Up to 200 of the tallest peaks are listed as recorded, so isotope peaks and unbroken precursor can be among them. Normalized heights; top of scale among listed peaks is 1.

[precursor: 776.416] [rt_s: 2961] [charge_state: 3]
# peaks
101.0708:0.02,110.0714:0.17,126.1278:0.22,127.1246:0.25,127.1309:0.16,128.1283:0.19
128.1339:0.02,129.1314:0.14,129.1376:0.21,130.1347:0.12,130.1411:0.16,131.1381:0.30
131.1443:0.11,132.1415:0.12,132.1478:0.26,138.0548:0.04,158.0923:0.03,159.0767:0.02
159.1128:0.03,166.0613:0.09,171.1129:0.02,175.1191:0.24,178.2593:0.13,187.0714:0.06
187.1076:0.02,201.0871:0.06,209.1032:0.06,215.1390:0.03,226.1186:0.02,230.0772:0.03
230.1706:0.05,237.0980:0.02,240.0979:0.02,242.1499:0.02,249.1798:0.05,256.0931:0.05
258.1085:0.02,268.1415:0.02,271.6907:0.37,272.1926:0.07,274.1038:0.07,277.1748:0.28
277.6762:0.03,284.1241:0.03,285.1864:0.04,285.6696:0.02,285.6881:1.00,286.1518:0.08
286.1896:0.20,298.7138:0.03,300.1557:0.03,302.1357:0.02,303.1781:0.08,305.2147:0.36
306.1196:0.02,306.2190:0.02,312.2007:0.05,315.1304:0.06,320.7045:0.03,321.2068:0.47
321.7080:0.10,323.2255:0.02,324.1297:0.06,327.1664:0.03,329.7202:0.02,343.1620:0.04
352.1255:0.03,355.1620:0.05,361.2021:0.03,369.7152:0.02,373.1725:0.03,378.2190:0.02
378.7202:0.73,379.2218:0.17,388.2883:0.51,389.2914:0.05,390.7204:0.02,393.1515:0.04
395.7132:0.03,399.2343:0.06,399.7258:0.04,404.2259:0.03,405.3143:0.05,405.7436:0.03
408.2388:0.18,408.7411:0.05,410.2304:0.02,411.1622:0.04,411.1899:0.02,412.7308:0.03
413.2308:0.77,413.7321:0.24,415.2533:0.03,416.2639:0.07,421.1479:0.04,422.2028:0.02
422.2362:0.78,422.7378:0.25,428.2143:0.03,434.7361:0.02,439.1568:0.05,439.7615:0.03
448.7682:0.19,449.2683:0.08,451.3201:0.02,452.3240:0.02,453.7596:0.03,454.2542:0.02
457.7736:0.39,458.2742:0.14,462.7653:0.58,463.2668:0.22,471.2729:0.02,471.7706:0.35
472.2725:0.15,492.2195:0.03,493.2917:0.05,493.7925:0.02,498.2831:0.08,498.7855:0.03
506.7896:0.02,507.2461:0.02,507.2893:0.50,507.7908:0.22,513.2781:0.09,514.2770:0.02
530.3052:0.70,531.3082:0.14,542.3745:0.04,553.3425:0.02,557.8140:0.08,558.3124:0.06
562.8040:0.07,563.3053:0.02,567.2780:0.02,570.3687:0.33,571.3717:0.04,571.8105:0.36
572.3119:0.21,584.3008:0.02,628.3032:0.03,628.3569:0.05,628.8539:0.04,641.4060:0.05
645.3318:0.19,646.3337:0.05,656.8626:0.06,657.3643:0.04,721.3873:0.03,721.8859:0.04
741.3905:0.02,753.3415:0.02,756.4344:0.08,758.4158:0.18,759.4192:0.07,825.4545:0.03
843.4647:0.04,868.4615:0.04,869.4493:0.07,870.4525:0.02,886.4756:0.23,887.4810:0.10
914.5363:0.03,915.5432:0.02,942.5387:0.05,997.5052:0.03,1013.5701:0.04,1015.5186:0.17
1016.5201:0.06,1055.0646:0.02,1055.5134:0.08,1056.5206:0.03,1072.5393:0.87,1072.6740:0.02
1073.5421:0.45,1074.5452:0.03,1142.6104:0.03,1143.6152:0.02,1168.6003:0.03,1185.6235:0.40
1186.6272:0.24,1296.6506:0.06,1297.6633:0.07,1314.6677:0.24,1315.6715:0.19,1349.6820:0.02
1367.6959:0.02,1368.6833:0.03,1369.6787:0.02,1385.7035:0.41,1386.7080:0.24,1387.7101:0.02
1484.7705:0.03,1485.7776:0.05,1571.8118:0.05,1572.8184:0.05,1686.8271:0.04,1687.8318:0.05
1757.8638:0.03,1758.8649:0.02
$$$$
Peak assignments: y1 +R 175.1191, y2 +Q 303.1781, y3 +L 416.2639, y4 +N 530.3052, y5 +D 645.3318, y6 +I 758.4158, y7 +Q 886.4756, y8 +E 1015.5186, y9 +G 1072.5393, y10 +L 1185.6235, y11 +E 1314.6677, y12 +A 1385.7035, y13 +V 1484.7705, y14 +S 1571.8118, y15 +D 1686.8271, y16 +A 1757.8638, b2 +[TMTpro]-KH 570.3687, b2^2+ 285.6881, b3 +A 641.4060, b3^2+ 321.2068, b4 +D 756.4344, b4^2+ 378.7202, b5 +S 843.4647, b5^2+ 422.2362, b6 +V 942.5387, b6^2+ 471.7706, b7 +A 1013.5701, b7^2+ 507.2893, b8 +E 1142.6104, b8^2+ 571.8105, b9^2+ +L 628.3569, b10^2+ +G 656.8626, b11^2+ +E 721.3873, y1-NH3 158.0923, y2-NH3 286.1518, y3-NH3 399.2343, y4-NH3 513.2781, y5-NH3 628.3032, y6-NH3 741.3905, y7-H2O 868.4615, y7-NH3 869.4493, y7-H2O^2+ 434.7361, y8-H2O 997.5052, y9-NH3 1055.5134, y10-NH3 1168.6003, y11-H2O 1296.6506, y12-H2O 1367.6959, y12-NH3 1368.6833, b2-NH3 553.3425, b2-NH3^2+ 277.1748, b3-H2O^2+ 312.2007, b4-H2O^2+ 369.7152, b5-H2O 825.4545, b5-H2O^2+ 413.2308, b6-H2O^2+ 462.7653, b7-H2O^2+ 498.2831, b8-H2O^2+ 562.8040, a1 405.3143, a2 542.3745, a6 914.5363, internal AD-CO 159.0767, internal SV-CO 159.1128, internal VA 171.1129, internal AD 187.0714, internal SV 187.1076, internal AE 201.0871, internal HA 209.1032, internal DN 230.0772, internal EQ-H2O 240.0979, internal QI 242.1499, internal ADS-H2O 256.0931, internal EQ 258.1085, internal ADS 274.1038, internal DSV-H2O 284.1241, internal VAE 300.1557, internal DSV 302.1357, internal GEQ 315.1304, internal HAD 324.1297, internal IDN 343.1620, internal ADSV 373.1725, internal HADS 411.1622, internal LGEQ 428.2143, immonium Q 101.0708, immonium H 110.0714, whole tag 305.2147, reporter 126.1278, reporter 127.1246, reporter 127.1309, reporter 128.1283, reporter 128.1339, reporter 129.1314, reporter 129.1376, reporter 130.1347, reporter 130.1411, reporter 131.1381, reporter 131.1443, reporter 132.1415, reporter 132.1478, b2-NH3^2+ isotope 277.6762, b2^2+ isotope 286.1896, whole tag isotope 306.2190, b3^2+ isotope 321.7080, b4^2+ isotope 379.2218, b5-H2O^2+ isotope 413.7321, b5^2+ isotope 422.7378, b6-H2O^2+ isotope 463.2668, b6^2+ isotope 472.2725, b7-H2O^2+ isotope 498.7855, b7^2+ isotope 507.7908, y4-NH3 isotope 514.2770, y4 isotope 531.3082, b8-H2O^2+ isotope 563.3053, b2 isotope 571.3717, b8^2+ isotope 572.3119, b9^2+ isotope 628.8539, y5 isotope 646.3337, b10^2+ isotope 657.3643, b11^2+ isotope 721.8859, y6 isotope 759.4192, y7-NH3 isotope 870.4525, y7 isotope 887.4810, a6 isotope 915.5432, y8 isotope 1016.5201, y9-NH3 isotope 1056.5206, y9 isotope 1073.5421, y9 2nd isotope 1074.5452, b8 isotope 1143.6152, y10 isotope 1186.6272, y11-H2O isotope 1297.6633, y11 isotope 1315.6715, y12-NH3 isotope 1369.6787, y12 isotope 1386.7080, y12 2nd isotope 1387.7101, y13 isotope 1485.7776, y14 isotope 1572.8184, y15 isotope 1687.8318, y16 isotope 1758.8649
Match: [TMTpro]-KHADSVAELGEQIDNLQR
Match probability: 0.99
Close rivals: none
Modified residues: a TMTpro tag on the N-terminus
Formula: C92[13C]7H164N28[15N]2O34
Theoretical neutral mass: 2326.2202 Da
Share of listed intensity explained: 84%
Cleavages seen: 16 of 17
Neutral mass: 2326.226 Da

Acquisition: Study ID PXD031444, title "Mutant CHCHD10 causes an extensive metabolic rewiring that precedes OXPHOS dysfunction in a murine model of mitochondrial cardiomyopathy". Organism: Mus musculus. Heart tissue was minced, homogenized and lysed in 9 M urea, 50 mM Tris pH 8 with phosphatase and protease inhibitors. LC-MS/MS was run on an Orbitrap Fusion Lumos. Recorded for this sample: material: heart. Cleaved with trypsin. Fragment spectra were generated by HCD and measured on Orbitrap Fusion Lumos.